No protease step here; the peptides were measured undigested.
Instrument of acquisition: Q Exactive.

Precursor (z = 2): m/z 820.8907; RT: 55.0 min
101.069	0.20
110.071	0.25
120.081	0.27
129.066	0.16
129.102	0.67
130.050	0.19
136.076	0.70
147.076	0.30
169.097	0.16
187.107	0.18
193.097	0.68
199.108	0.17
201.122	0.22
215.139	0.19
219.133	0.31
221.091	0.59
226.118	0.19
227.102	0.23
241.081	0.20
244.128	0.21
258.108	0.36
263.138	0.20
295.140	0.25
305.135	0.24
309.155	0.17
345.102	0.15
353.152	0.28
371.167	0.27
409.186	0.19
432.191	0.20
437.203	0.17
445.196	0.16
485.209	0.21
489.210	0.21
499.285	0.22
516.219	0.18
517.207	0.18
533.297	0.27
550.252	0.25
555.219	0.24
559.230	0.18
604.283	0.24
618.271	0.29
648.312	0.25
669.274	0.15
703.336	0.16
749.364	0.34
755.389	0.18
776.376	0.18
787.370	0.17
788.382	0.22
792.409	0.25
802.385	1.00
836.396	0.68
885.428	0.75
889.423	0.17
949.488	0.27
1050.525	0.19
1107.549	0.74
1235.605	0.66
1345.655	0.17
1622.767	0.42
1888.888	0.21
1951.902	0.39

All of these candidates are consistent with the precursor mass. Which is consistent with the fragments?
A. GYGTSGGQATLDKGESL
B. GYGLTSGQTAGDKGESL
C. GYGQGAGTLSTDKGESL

C fits best.

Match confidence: confident, 99%
Peak annotations: 101.069 -> immonium Q, 136.076 -> immonium Y, 193.097 -> a2, 201.122 -> y2-H2O, 219.133 -> y2, 221.091 -> b2, 516.219 -> b6-H2O, 517.207 -> b6-NH3, 533.297 -> y5, 648.312 -> y6, 749.364 -> y7, 787.370 -> b9-H2O, 836.396 -> y8, 949.488 -> y9, 1050.525 -> y10, 1107.549 -> y11, 1235.605 -> y13, 1345.655 -> y14-H2O